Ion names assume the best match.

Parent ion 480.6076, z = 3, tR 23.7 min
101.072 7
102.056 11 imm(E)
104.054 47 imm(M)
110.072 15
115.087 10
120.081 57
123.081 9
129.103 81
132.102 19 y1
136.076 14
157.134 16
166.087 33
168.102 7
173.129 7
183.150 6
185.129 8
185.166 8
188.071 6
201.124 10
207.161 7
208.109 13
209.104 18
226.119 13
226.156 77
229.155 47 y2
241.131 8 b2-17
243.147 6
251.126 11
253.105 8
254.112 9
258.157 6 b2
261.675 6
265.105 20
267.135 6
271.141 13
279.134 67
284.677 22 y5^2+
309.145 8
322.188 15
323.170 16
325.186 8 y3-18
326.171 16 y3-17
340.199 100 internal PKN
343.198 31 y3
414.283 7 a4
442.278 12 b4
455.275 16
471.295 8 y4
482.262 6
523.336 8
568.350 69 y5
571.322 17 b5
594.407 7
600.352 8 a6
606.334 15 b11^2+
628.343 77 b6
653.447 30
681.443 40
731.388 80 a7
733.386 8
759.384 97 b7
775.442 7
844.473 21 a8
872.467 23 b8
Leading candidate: TRAIEGMLPKNPL (prob. 99%)
PTMs: none
Chemical formula: C63H110N18O18S
Share of listed intensity explained: 51%
Neutral mass: 1438.801 Da
Order taken from the database: T1-R2, A3-I4

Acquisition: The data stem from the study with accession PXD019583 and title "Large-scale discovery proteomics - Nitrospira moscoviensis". Sample from Nitrospira moscoviensis. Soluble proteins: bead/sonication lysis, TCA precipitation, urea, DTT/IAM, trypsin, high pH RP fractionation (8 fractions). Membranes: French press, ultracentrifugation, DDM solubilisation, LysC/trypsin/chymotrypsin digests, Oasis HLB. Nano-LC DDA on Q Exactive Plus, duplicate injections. Conditions of this sample: strain: M-1; genome: NZ_CP011801.1; material: cells; medium: NOB mineral salts medium with nitrite; setting: membrane bioreactor, steady state; extract: membrane protein fraction (DDM solubilised). The digestion used chymotrypsin.